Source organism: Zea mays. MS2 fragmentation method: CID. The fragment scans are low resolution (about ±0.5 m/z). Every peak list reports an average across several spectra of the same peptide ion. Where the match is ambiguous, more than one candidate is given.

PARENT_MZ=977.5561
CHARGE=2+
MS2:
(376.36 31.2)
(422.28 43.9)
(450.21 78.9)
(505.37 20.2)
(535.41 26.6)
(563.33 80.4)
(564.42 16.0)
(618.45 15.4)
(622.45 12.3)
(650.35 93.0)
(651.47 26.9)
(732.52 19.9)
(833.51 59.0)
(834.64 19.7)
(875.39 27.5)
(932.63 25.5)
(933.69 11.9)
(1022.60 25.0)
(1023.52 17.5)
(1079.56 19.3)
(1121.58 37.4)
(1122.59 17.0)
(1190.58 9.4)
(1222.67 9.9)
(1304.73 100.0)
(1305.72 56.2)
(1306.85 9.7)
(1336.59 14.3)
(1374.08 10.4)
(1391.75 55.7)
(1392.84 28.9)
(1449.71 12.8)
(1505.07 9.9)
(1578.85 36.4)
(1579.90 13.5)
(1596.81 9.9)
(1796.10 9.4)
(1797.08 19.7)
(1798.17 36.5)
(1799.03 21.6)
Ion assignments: y1 (376.36) | a2 (422.28) | b2 (450.21) | y2 (505.37) | a3 (535.41) | b3 (563.33) | b3 iso1 (564.42) | y3 (618.45) | a4 (622.45) | b4 (650.35) | b4 iso1 (651.47) | y4 (732.52) | y5 (833.51) | b6 (875.39) | y6 (932.63) | y6 iso1 (933.69) | b7 (1022.60) | b7 iso1 (1023.52) | y7 (1079.56) | b8 (1121.58) | b8 iso1 (1122.59) | y8-NH3 (1190.58) | b9 (1222.67) | y9 (1304.73) | y9 iso1 (1305.72) | b10 (1336.59) | y10 (1391.75) | y10 iso1 (1392.84) | b11 (1449.71) | b12 (1578.85) | b12 iso1 (1579.90)
Potential peptides:
  [TMT6plex]-GYISPQFVTNLEK[TMT6plex]: 0.99
Calculated mass: 1953.0977 Da